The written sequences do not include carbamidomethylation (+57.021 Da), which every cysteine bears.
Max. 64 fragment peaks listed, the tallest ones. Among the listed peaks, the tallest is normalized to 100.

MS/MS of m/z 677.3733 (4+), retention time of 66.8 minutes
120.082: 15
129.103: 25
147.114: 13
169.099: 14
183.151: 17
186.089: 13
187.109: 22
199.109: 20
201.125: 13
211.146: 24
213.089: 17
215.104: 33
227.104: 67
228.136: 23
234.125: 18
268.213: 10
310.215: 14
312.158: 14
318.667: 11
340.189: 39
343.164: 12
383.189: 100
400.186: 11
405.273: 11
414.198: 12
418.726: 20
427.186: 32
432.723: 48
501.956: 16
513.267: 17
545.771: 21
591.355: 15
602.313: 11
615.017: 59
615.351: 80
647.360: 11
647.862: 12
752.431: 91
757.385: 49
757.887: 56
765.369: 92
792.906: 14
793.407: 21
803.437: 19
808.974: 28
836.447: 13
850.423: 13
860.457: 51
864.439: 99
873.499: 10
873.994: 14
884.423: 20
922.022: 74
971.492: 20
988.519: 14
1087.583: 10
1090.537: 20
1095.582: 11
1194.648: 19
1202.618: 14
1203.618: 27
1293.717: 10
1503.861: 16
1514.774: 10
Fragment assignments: y1 (147.114); y9 (1095.582); y10 (1194.648); y11 (1293.717); y11^2 (647.360); y13 (1503.861); y13^2 (752.431); y13^3 (501.956); y14^2 (808.974); y15^2 (873.499); y16^2 (922.022); y16^3 (615.017); b5^2 (318.667); b6 (765.369); b6^2 (383.189); b7 (864.439); b7^2 (432.723); b9 (1090.537); b9^2 (545.771); b10 (1203.618); b10^2 (602.313); y1-H2O (129.103); a7 (836.447); int(LP-CO) (183.151); int(PE-CO) (199.109); int(LP) (211.146); int(PE) (227.104); int(PLV) (310.215); int(PEL) (340.189); y16^3 13C (615.351); y11^2 13C (647.862); y15^2 13C (873.994)
Sequence: [Carbamyl]-GHRIEEVPELPLVVEDKVEGYKK
Est. probability: 90%
Lower-ranked matches: none
Modifications: carbamylation on the N-terminus; Calculated mass: 2705.4388 Da; Bonds covered: 10 of 22; Taxon: Homo sapiens; Stretches of unproven order: G1-E5, P11-L12, E15-K22

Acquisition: The material is from Homo sapiens. Conditions of this sample: extract: whole proteome; method: triplex SILAC (light/medium/heavy), basic reversed-phase fractionation, Q Exactive; silac mix: light lenalidomide 1 uM, medium lenalidomide 10 uM, heavy DMSO; fraction: 02. Proteins were digested with trypsin. Fragmentation was done with HCD.